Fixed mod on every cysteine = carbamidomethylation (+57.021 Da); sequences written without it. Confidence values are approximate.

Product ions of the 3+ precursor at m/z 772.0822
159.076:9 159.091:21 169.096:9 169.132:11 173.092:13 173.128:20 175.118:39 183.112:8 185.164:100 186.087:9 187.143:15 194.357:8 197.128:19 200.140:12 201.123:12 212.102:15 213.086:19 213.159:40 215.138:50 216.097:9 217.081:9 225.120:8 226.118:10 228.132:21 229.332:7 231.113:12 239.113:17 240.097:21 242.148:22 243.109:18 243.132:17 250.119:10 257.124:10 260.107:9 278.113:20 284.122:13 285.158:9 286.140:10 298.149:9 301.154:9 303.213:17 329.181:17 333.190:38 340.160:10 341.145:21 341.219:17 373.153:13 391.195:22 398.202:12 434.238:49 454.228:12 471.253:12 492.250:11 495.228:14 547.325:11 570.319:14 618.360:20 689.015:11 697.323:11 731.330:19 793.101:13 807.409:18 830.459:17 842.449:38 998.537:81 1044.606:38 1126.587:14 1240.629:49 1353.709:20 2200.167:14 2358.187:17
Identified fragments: 159.09 is imm W, 185.16 is a2, 213.16 is b2, 329.18 is internal TLN, 333.19 is y2, 341.22 is b3, 391.20 is internal LNY, 434.24 is y3, 471.25 is y8²⁺, 547.33 is y4, 570.32 is b5, 618.36 is y5, 807.41 is y14-NH3²⁺, 842.45 is y7, 998.54 is y9, 1126.59 is y10, 1240.63 is y11, 1353.71 is y12
Proposed sequence: VLQQTLNYINQGVSHALTWK selected as M+1
Match confidence: highly likely, 90%
Formula: C105H165N29O30
Calculated monoisotopic mass: 2312.2277 Da
Share of listed intensity explained: 42%
Cleavages seen: 13 of 19
Source protein: Importin-7 (IPO7, O95373)
Position in protein: 321-340
Species: Homo sapiens
Measured neutral mass: 2313.225 Da (M+1 peak)

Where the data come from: Source species: Homo sapiens. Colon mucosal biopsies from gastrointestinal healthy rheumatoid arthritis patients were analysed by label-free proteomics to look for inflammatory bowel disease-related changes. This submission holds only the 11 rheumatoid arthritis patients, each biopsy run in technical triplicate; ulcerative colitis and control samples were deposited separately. Sample conditions: material: colon mucosa biopsy; clinical group: rheumatoid arthritis, gastrointestinal healthy; method: label-free LC-MS/MS, Q Exactive Plus, positive DDA. Proteolytic enzyme: trypsin. Fragmentation was carried out by HCD.